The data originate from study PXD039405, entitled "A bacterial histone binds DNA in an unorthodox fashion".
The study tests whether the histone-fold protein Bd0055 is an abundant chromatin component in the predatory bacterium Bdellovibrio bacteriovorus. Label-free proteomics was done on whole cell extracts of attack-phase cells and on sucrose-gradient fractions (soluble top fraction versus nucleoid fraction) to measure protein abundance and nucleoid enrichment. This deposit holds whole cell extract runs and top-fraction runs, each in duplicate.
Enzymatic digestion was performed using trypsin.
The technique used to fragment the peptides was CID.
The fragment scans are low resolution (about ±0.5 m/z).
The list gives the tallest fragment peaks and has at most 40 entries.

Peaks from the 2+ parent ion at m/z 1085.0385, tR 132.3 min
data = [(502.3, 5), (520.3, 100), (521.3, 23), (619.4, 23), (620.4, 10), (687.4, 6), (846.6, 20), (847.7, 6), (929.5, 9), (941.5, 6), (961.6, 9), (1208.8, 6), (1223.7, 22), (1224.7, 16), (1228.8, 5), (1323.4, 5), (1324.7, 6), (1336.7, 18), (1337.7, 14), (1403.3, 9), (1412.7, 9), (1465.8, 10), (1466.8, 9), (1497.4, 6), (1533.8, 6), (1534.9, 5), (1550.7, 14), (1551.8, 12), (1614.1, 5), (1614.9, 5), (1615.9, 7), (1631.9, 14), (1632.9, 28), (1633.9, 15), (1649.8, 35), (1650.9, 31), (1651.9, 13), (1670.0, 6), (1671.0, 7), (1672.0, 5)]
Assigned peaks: 502.3 is y4-H2O, 520.3 is y4, 521.3 is y4 isotope, 619.4 is y5, 620.4 is y5 isotope, 687.4 is b7-NH3, 846.6 is y7, 847.7 is y7 isotope, 929.5 is b9-NH3, 961.6 is y8, 1208.8 is b11, 1223.7 is y10, 1224.7 is y10 isotope, 1336.7 is y11, 1337.7 is y11 isotope, 1465.8 is y12, 1466.8 is y12 isotope, 1533.8 is b14-NH3, 1534.9 is b14-NH3 isotope, 1550.7 is b14, 1551.8 is b14 isotope, 1631.9 is b15-H2O, 1632.9 is b15-NH3, 1633.9 is b15-NH3 isotope, 1649.8 is b15, 1650.9 is b15 isotope, 1670.0 is y14, 1671.0 is y14 isotope
Best hit: SGLNQGFELFDDNIVPTFR 0.90
PTMs: none; Molecular formula: C98H145N25O31; Calculated mass: 2168.0538 Da; Mass error: +4.0 ppm; Explained intensity: 86%; From protein: Sulfatase N-terminal domain-containing protein (B9G79_15945, A0A1Z3NBV3); Organism: Bdellovibrio bacteriovorus; Measured neutral mass: 2168.062 Da